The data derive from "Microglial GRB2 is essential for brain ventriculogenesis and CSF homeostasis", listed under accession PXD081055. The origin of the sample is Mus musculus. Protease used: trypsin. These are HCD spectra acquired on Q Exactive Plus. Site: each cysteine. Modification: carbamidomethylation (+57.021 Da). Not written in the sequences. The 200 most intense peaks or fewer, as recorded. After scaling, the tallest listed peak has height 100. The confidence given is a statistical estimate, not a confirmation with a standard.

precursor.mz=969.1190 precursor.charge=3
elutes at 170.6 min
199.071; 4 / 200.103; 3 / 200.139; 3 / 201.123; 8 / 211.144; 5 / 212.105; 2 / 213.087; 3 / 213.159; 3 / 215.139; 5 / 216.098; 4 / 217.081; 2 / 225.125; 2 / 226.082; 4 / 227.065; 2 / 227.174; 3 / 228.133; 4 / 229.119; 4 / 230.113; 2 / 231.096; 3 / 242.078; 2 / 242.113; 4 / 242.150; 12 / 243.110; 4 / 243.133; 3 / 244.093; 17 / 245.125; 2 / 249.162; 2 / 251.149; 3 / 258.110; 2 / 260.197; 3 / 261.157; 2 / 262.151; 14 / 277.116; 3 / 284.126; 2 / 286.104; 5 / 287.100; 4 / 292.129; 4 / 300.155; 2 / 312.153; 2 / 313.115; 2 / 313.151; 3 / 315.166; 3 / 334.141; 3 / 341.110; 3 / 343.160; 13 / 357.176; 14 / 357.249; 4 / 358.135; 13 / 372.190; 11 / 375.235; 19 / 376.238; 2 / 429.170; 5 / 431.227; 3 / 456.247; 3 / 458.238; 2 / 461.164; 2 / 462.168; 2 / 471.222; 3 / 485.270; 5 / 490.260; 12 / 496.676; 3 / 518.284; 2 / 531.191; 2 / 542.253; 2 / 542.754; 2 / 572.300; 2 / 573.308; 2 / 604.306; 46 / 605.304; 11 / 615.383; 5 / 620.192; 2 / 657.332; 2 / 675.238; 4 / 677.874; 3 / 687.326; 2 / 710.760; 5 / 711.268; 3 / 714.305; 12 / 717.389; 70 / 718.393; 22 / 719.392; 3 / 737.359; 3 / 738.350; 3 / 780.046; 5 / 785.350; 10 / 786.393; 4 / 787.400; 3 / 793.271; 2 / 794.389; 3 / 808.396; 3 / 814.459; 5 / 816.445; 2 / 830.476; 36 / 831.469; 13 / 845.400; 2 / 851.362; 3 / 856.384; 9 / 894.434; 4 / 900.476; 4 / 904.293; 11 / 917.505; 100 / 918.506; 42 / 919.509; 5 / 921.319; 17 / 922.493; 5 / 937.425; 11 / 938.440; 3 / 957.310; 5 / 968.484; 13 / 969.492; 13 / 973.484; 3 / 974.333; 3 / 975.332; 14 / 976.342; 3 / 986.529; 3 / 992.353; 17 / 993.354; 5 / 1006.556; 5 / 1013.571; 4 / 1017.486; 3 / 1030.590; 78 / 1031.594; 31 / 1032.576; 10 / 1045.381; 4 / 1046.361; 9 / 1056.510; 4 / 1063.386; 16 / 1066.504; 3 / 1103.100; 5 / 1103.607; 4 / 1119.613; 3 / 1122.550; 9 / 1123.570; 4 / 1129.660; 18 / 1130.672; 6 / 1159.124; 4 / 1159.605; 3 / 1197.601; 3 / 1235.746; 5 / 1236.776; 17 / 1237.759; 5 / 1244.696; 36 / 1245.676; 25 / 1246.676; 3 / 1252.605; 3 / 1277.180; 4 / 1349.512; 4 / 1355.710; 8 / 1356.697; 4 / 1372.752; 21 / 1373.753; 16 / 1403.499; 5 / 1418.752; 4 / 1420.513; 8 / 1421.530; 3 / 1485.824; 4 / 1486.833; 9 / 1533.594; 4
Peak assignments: y2 at 262.151 | y3 at 375.235 | y4 at 490.260 | y5 at 604.306 | y6 at 717.389 | y7 at 830.476 | y8 at 917.505 | y9 at 1030.590 | y10 at 1129.660 | y11 at 1244.696 | y12 at 1372.752 | y13 at 1485.824 | b4 at 462.168 | b7 at 793.271 | b8 at 921.319 | b9 at 992.353 | b10 at 1063.386 | b14 at 1420.513 | b15 at 1533.594 | y2-NH3 at 245.125 | y8-NH3 at 900.476 | y9-NH3 at 1013.571 | y12-NH3 at 1355.710 | y12-H2O 2+ at 677.874 | b3-H2O at 284.126 | b8-NH3 at 904.293 | b9-H2O at 974.333 | b9-NH3 at 975.332 | b10-H2O at 1045.381 | b10-NH3 at 1046.361 | b14-NH3 at 1403.499 | int(QA) at 200.103 | int(LN-CO) at 200.139 | int(LS) at 201.123 | int(TE-H2O) at 213.087 | int(VL) at 213.159 | int(QD-CO) at 216.098 | int(LL) at 227.174 | int(LN) at 228.133 | int(DL) at 229.119 | int(TE) at 231.096 | int(LQ) at 242.150 | int(NQ) at 243.110 | int(QD) at 244.093 | int(GND) at 287.100 | int(DAL) at 300.155 | int(QDV) at 343.160 | int(LQD) at 357.176 | int(AGND) at 358.135 | int(LQDV) at 456.247 | y3 M+1 at 376.238 | y5 M+1 at 605.304 | y6 M+1 at 718.393 | y6 M+2 at 719.392 | y8 M+1 at 918.506 | y8 M+2 at 919.509 | b9-NH3 M+1 at 976.342 | b9 M+1 at 993.354 | y9 M+1 at 1031.594 | y10 M+1 at 1130.672 | y12 M+1 at 1373.753
What it could be:
  ATECCGNQAAGNDALQDVLSLLNDLSR (99%)
Modified residues: only the fixed ones; Chemical formula: C116H193N37O46S2; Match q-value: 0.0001; From protein: HECT domain E3 ubiquitin protein ligase 4 (Hectd4, E9Q2E4); Species: Mus musculus; Order not shown by the fragments: A1-C4, C5-N7, G11-A14, S26-R27